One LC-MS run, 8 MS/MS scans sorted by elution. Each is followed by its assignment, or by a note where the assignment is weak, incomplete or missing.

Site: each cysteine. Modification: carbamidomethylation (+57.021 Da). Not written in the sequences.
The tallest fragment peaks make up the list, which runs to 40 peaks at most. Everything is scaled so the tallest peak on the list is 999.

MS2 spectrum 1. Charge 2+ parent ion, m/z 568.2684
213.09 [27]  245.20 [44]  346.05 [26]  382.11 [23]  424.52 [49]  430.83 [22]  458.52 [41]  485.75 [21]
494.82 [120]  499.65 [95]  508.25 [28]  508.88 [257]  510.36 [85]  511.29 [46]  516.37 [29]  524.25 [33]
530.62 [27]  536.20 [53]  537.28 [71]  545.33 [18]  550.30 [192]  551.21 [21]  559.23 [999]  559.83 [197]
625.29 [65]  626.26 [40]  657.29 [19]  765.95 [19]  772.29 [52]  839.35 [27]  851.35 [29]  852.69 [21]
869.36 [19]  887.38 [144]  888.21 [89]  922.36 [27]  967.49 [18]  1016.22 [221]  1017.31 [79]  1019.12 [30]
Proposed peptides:
  KPAGGVDFDET 0.85
  something else 0.15
Modified residues: none | Theoretical neutral mass: 1134.5193 Da | Matched intensity: 63% | Protein's organism: Homo sapiens
Fragment annotation:
213.09 [27] [?]  245.20 [44] [?]  346.05 [26] [y3-H2O]  382.11 [23] [?]  424.52 [49] [?]  430.83 [22] [?]  458.52 [41] [?]  485.75 [21] [?]
494.82 [120] [?]  499.65 [95] [b10-H2O++]  508.25 [28] [?]  508.88 [257] [b10++]  510.36 [85] [b6]  511.29 [46] [?]  516.37 [29] [?]  524.25 [33] [?]
530.62 [27] [?]  536.20 [53] [?]  537.28 [71] [?]  545.33 [18] [?]  550.30 [192] [?]  551.21 [21] [?]  559.23 [999] [prec-H2O++]  559.83 [197] [?]
625.29 [65] [b7]  626.26 [40] [?]  657.29 [19] [?]  765.95 [19] [?]  772.29 [52] [b8]  839.35 [27] [y8]  851.35 [29] [?]  852.69 [21] [?]
869.36 [19] [b9-H2O]  887.38 [144] [b9]  888.21 [89] [b9 isotope]  922.36 [27] [?]  967.49 [18] [?]  1016.22 [221] [b10]  1017.31 [79] [b10 isotope]  1019.12 [30] [?]

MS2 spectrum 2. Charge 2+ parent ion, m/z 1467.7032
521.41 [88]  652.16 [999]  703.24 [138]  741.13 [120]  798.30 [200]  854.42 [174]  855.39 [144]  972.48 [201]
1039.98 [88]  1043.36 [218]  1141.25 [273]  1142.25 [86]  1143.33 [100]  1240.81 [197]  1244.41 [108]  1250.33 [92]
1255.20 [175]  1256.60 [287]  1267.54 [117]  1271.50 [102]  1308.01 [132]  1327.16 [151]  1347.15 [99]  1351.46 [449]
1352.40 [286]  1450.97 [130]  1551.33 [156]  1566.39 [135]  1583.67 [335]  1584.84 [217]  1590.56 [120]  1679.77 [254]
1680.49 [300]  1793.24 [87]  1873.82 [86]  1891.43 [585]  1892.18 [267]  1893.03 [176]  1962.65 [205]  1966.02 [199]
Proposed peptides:
  IQVSSEKEAAPDAGAEPITADSDPAYSSK 0.99
Modified residues: none | Theoretical neutral mass: 2933.3778 Da | Matched intensity: 65% | Protein's organism: Homo sapiens
Fragment annotation:
521.41 [88] [?]  652.16 [999] [y6]  703.24 [138] [?]  741.13 [120] [y14++]  798.30 [200] [?]  854.42 [174] [y8]  855.39 [144] [?]  972.48 [201] [b9]
1039.98 [88] [?]  1043.36 [218] [b10]  1141.25 [273] [y11]  1142.25 [86] [y11 isotope]  1143.33 [100] [?]  1240.81 [197] [?]  1244.41 [108] [?]  1250.33 [92] [?]
1255.20 [175] [?]  1256.60 [287] [?]  1267.54 [117] [?]  1271.50 [102] [?]  1308.01 [132] [?]  1327.16 [151] [?]  1347.15 [99] [y27++]  1351.46 [449] [y13]
1352.40 [286] [y13 isotope]  1450.97 [130] [?]  1551.33 [156] [y15]  1566.39 [135] [?]  1583.67 [335] [b16]  1584.84 [217] [b16 isotope]  1590.56 [120] [y16-H2O]  1679.77 [254] [y17]
1680.49 [300] [b17]  1793.24 [87] [?]  1873.82 [86] [y19-H2O]  1891.43 [585] [y19]  1892.18 [267] [?]  1893.03 [176] [?]  1962.65 [205] [y20]  1966.02 [199] [b20]

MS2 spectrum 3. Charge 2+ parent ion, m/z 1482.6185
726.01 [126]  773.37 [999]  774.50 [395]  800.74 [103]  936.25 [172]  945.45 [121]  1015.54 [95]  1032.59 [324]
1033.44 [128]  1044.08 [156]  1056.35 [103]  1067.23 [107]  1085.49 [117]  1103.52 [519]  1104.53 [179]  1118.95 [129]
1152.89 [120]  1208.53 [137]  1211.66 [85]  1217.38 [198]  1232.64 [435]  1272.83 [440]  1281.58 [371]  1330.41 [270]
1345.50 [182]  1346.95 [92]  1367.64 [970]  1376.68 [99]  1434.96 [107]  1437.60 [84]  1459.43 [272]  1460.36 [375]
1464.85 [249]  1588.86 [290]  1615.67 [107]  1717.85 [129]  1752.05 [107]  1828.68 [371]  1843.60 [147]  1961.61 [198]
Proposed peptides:
  TEGDEEAEEEQEENLEASGDYKYSGR 0.99
Modified residues: none | Theoretical neutral mass: 2963.2064 Da | Matched intensity: 65% | Protein's organism: Homo sapiens
Fragment annotation:
726.01 [126] [?]  773.37 [999] [y6]  774.50 [395] [y6 isotope]  800.74 [103] [?]  936.25 [172] [?]  945.45 [121] [y8]  1015.54 [95] [y9-NH3]  1032.59 [324] [y9]
1033.44 [128] [y9 isotope]  1044.08 [156] [?]  1056.35 [103] [?]  1067.23 [107] [?]  1085.49 [117] [y10-H2O]  1103.52 [519] [y10]  1104.53 [179] [y10 isotope]  1118.95 [129] [?]
1152.89 [120] [y20++]  1208.53 [137] [?]  1211.66 [85] [?]  1217.38 [198] [y21++]  1232.64 [435] [y11]  1272.83 [440] [y22-H2O++]  1281.58 [371] [y22++]  1330.41 [270] [?]
1345.50 [182] [y12]  1346.95 [92] [?]  1367.64 [970] [y24++]  1376.68 [99] [b12]  1434.96 [107] [?]  1437.60 [84] [?]  1459.43 [272] [?]  1460.36 [375] [?]
1464.85 [249] [?]  1588.86 [290] [y14]  1615.67 [107] [?]  1717.85 [129] [y15]  1752.05 [107] [?]  1828.68 [371] [?]  1843.60 [147] [b16-H2O]  1961.61 [198] [?]

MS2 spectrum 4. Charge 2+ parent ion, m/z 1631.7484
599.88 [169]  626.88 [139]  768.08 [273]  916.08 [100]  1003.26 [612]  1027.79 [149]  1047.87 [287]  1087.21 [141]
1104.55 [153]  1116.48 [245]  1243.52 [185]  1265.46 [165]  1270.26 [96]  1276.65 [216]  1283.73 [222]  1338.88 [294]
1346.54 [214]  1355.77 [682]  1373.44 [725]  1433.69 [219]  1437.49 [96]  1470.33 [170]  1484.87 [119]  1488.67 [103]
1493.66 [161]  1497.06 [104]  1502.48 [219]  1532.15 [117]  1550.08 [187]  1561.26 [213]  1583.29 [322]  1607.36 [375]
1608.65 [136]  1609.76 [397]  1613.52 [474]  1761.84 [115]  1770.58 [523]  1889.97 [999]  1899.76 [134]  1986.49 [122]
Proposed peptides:
  AAGSPSSSDQDEKLPGQDESTAGTSEQNDILK 0.90
Modified residues: none | Theoretical neutral mass: 3261.4757 Da | Matched intensity: 45% | Protein's organism: Homo sapiens
Fragment annotation:
599.88 [169] [?]  626.88 [139] [?]  768.08 [273] [?]  916.08 [100] [?]  1003.26 [612] [b11]  1027.79 [149] [?]  1047.87 [287] [?]  1087.21 [141] [?]
1104.55 [153] [y10]  1116.48 [245] [?]  1243.52 [185] [b13-NH3]  1265.46 [165] [?]  1270.26 [96] [?]  1276.65 [216] [y12]  1283.73 [222] [?]  1338.88 [294] [?]
1346.54 [214] [y13-NH3]  1355.77 [682] [?]  1373.44 [725] [b14]  1433.69 [219] [?]  1437.49 [96] [?]  1470.33 [170] [b15]  1484.87 [119] [?]  1488.67 [103] [y28++]
1493.66 [161] [?]  1497.06 [104] [?]  1502.48 [219] [?]  1532.15 [117] [y29++]  1550.08 [187] [?]  1561.26 [213] [?]  1583.29 [322] [?]  1607.36 [375] [y15]
1608.65 [136] [?]  1609.76 [397] [?]  1613.52 [474] [?]  1761.84 [115] [?]  1770.58 [523] [b18]  1889.97 [999] [y18]  1899.76 [134] [b19]  1986.49 [122] [b20]

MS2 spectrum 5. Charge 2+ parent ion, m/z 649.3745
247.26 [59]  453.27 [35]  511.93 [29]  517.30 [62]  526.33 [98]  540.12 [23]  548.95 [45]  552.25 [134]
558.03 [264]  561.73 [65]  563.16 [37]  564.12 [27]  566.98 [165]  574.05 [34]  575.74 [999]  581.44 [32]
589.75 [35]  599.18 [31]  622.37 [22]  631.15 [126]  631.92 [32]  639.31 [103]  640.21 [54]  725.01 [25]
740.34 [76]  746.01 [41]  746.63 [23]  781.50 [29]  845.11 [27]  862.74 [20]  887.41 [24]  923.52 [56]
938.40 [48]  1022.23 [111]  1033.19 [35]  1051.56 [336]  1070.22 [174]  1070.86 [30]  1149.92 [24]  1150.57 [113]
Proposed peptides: no peptide assigned

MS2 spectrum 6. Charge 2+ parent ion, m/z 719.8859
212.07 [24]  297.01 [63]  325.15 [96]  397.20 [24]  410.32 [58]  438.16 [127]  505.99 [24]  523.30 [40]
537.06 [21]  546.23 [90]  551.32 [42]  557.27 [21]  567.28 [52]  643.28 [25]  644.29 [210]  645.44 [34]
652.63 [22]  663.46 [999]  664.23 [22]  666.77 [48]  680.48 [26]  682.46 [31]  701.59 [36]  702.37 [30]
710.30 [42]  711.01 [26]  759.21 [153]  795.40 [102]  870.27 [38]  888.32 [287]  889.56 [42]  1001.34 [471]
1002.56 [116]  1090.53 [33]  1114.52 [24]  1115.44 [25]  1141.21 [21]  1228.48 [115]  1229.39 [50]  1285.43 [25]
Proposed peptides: not identified

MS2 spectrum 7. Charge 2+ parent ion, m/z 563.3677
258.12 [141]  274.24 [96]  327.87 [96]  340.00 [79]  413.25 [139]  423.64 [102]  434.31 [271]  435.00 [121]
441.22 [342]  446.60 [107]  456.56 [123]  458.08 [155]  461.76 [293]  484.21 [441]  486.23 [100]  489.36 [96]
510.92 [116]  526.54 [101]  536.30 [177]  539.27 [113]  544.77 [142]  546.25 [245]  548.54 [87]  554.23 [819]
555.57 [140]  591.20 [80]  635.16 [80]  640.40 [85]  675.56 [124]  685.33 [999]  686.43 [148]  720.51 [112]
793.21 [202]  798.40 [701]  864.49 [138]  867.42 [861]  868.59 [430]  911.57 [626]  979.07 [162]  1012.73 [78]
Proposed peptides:
  LTLILNPLTK 0.90
Modified residues: none | Theoretical neutral mass: 1124.7169 Da | Matched intensity: 45% | Protein's organism: Homo sapiens
Fragment annotation:
258.12 [141] [?]  274.24 [96] [?]  327.87 [96] [?]  340.00 [79] [?]  413.25 [139] [a4]  423.64 [102] [?]  434.31 [271] [?]  435.00 [121] [?]
441.22 [342] [b4]  446.60 [107] [?]  456.56 [123] [?]  458.08 [155] [y4]  461.76 [293] [?]  484.21 [441] [?]  486.23 [100] [?]  489.36 [96] [?]
510.92 [116] [?]  526.54 [101] [?]  536.30 [177] [b5-H2O]  539.27 [113] [?]  544.77 [142] [?]  546.25 [245] [?]  548.54 [87] [?]  554.23 [819] [prec-H2O++]
555.57 [140] [?]  591.20 [80] [?]  635.16 [80] [?]  640.40 [85] [a6]  675.56 [124] [?]  685.33 [999] [y6]  686.43 [148] [y6 isotope]  720.51 [112] [?]
793.21 [202] [?]  798.40 [701] [y7]  864.49 [138] [?]  867.42 [861] [?]  868.59 [430] [?]  911.57 [626] [y8]  979.07 [162] [?]  1012.73 [78] [y9]

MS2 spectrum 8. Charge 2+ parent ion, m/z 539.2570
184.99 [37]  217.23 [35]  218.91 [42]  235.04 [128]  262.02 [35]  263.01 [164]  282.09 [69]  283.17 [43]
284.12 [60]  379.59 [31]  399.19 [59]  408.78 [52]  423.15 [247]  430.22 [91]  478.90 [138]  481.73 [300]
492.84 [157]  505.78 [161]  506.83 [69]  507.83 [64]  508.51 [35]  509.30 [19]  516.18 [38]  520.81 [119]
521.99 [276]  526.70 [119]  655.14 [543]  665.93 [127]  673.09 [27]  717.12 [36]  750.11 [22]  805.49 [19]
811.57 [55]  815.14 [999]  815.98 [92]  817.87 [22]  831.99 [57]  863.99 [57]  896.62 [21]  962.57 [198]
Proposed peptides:
  DFCFFTIK 0.80
  something else 0.20
Fragment annotation:
184.99 [37] [?]  217.23 [35] [?]  218.91 [42] [?]  235.04 [128] [a2]  262.02 [35] [?]  263.01 [164] [b2]  282.09 [69] [?]  283.17 [43] [?]
284.12 [60] [?]  379.59 [31] [?]  399.19 [59] [?]  408.78 [52] [?]  423.15 [247] [b3]  430.22 [91] [?]  478.90 [138] [?]  481.73 [300] [y7++]
492.84 [157] [?]  505.78 [161] [?]  506.83 [69] [?]  507.83 [64] [?]  508.51 [35] [?]  509.30 [19] [?]  516.18 [38] [?]  520.81 [119] [?]
521.99 [276] [?]  526.70 [119] [?]  655.14 [543] [y5]  665.93 [127] [?]  673.09 [27] [?]  717.12 [36] [b5]  750.11 [22] [?]  805.49 [19] [?]
811.57 [55] [?]  815.14 [999] [y6]  815.98 [92] [y6 isotope]  817.87 [22] [?]  831.99 [57] [?]  863.99 [57] [?]  896.62 [21] [?]  962.57 [198] [y7]

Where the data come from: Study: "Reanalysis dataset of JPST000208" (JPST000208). The sample originates from Homo sapiens. Experimental condition: material: cultured cells; health: colorectal cancer; mixed cell lines: SW480 (non-metastatic) and SW620 (metastatic). Proteins were digested with trypsin. Data were collected on LTQ Orbitrap Velos. Fragment tolerance: 0.5 m/z.